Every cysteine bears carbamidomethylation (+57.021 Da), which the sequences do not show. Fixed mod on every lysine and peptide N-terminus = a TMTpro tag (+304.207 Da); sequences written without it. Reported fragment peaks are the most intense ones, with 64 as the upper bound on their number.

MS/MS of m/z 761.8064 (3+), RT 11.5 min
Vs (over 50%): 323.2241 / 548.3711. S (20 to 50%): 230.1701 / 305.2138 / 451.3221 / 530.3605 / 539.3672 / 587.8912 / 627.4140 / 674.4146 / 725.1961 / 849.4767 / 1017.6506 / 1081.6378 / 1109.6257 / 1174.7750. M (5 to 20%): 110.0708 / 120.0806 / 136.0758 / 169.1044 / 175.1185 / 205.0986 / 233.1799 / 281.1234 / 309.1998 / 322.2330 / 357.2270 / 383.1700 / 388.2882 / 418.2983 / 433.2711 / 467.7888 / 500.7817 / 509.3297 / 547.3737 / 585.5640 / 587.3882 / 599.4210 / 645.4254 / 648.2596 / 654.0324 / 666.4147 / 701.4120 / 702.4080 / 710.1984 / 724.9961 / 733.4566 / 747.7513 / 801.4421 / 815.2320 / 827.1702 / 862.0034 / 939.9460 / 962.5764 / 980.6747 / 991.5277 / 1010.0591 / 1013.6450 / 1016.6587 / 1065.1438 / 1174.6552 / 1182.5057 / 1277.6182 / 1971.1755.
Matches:
1) GGPSVFLFPPKPK - 0.80
2) GGPSVFIFPPKPK - 0.15
Mass alone cannot separate the I and L versions.
Precursor neutral mass: 2282.397 Da
Labelled peaks for the first candidate:
120.0806,immonium F
305.2138,intact tag
451.3221,y1
530.3605,y2-18
539.3672,y4^2
548.3711,y2
587.8912,y5^2
627.4140,int(PPK)
674.4146,a5
702.4080,b5
849.4767,b6
980.6747,y3
1081.6378,a8
1109.6257,b8
1174.7750,y5

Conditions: Organism(s): Homo sapiens. Sample conditions: run type: fraction series; material: spinal cord tissue; extract: high-pH reversed-phase peptide fraction; fraction: 62. Protease used: trypsin. Fragmentation by HCD; spectra measured on Orbitrap Astral.